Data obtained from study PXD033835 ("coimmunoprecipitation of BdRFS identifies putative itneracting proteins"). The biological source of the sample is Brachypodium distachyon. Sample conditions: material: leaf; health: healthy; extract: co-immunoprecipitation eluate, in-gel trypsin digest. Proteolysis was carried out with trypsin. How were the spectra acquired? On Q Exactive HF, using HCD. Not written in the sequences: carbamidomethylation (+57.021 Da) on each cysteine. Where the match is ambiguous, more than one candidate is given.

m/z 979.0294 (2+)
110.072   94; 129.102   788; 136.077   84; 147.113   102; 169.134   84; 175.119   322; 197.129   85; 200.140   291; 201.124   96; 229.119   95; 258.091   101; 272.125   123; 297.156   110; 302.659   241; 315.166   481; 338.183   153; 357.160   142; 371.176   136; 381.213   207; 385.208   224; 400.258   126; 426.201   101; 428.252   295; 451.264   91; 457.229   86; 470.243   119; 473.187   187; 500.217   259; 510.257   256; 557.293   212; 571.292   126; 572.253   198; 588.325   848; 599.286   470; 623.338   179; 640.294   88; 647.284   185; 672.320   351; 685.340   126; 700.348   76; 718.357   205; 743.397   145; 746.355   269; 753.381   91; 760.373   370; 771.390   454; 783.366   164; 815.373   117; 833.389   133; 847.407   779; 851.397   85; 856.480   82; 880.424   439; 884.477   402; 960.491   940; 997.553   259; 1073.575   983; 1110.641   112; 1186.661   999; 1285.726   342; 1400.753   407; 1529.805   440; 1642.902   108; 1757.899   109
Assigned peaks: 175.119 = y1 +R | 338.183 = y2 +Y | 451.264 = y3 +L | 588.325 = y4 +H | 760.373 = y6 +GD | 847.407 = y7 +S | 960.491 = y8 +L | 1073.575 = y9 +I | 1186.661 = y10 +I | 1285.726 = y11 +V | 1400.753 = y12 +D | 1529.805 = y13 +E | 1757.899 = y15 +DI | 200.140 = b2 +AK | 315.166 = b3 +D | 428.252 = b4 +I | 557.293 = b5 +E | 672.320 = b6 +D | 771.390 = b7 +V | 884.477 = b8 +I | 997.553 = b9 +I | 1110.641 = b10 +L | 685.340 = y5-H2O | 297.156 = b3-H2O | 753.381 = b7-H2O | 400.258 = a4 | 743.397 = a7 | 856.480 = a8 | 201.124 = internal LS | 229.119 = internal DI | 457.229 = internal IEDV | 473.187 = internal DIED | 110.072 = imm H | 136.077 = imm Y
Matches:
  AKDIEDVIILSGDHLYR - 0.99
Modified residues: none
Elemental formula: C87H141N23O28
Theoretical neutral mass: 1956.0316 Da
Bonds covered: 14 of 16
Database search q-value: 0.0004
Source protein: Glucose-1-phosphate adenylyltransferase (LOC100839765, I1GNL6)
Location: 188-204
Measured neutral mass: 1956.044 Da
Order not shown by the fragments: A1-K2, G12-D13